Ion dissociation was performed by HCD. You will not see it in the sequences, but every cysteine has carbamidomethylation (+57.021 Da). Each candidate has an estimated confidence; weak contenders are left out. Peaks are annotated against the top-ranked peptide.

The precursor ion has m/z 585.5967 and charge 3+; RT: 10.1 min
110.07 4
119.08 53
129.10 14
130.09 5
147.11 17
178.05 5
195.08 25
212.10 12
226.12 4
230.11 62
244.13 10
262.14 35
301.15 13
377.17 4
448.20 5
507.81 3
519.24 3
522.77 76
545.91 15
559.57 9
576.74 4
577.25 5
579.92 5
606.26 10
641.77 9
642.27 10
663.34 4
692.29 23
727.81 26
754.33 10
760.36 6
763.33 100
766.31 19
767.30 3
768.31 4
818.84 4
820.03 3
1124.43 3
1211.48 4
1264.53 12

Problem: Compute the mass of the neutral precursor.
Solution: 1753.768 Da, calculated as (m/z − 1.00728) × 3.

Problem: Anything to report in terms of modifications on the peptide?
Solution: Yes. To be listed: deamidation on N10.

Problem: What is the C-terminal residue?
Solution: Lysine, i.e. K.

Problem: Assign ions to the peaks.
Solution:
147.11: y1 +K
262.14: y2 +D
377.17: y3 +D
448.20: y4 +A
519.24: y5 +A
766.31: y7 +SC
1211.48: y11
606.26: y11²⁺
641.77: y12²⁺ +A
692.29: y13²⁺ +T
727.81: y14²⁺ +A
763.33: y15²⁺ +A
230.11: b2 +TQ
301.15: b3 +A
129.10: y1-H2O
130.09: y1-NH3
244.13: y2-H2O
1264.53: y12-H2O
754.33: y15-H2O²⁺
818.84: y16-NH3²⁺
212.10: b2-H2O
579.92: precursor-NH3³⁺
642.27: y12²⁺ 13C

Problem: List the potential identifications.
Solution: TQAATASSRN[Deamidated]SCAADDK
Confidence: high, 99%
Other candidates: none found